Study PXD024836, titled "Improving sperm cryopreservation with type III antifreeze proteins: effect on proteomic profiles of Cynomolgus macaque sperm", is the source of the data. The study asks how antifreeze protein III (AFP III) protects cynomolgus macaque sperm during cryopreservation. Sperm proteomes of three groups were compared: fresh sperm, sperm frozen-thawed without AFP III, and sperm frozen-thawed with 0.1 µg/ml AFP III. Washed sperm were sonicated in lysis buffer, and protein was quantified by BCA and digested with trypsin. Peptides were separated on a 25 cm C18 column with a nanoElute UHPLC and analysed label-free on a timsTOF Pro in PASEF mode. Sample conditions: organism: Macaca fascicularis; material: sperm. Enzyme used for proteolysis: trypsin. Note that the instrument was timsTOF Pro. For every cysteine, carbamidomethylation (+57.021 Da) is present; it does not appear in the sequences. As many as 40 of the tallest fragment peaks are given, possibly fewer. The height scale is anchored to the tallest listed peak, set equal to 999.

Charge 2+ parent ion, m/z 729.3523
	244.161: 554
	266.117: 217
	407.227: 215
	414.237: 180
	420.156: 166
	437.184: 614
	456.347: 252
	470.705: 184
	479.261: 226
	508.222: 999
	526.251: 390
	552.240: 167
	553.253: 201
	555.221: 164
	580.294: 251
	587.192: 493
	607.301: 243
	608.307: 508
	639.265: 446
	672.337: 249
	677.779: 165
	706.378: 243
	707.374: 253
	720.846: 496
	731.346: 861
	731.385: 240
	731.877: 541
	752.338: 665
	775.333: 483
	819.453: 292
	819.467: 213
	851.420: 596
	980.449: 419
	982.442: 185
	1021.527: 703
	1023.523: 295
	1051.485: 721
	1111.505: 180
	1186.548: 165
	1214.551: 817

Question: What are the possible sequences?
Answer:
* GGQGHAMIVEAYPK [high, 99%]

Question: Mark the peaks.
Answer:
508.222 b6
1214.551 b12
1051.485 b11
1021.527 y9
752.338 b8
437.184 b5
851.420 b9
244.161 y2
608.307 y11^2
720.846 prec-17^2
639.265 b7
980.449 b10
526.251 b11^2
672.337 y12^2
607.301 y5
706.378 y6
407.227 y3
819.467 y7
420.156 b5-17

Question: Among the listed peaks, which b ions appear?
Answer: b5, b6, b7, b8, b9, b10, b11 and b12.

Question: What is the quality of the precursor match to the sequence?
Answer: Computed m/z 729.3639, giving -15.9 ppm error.

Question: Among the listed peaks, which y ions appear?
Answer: y2, y3, y5, y6, y7, y9, y11 and y12.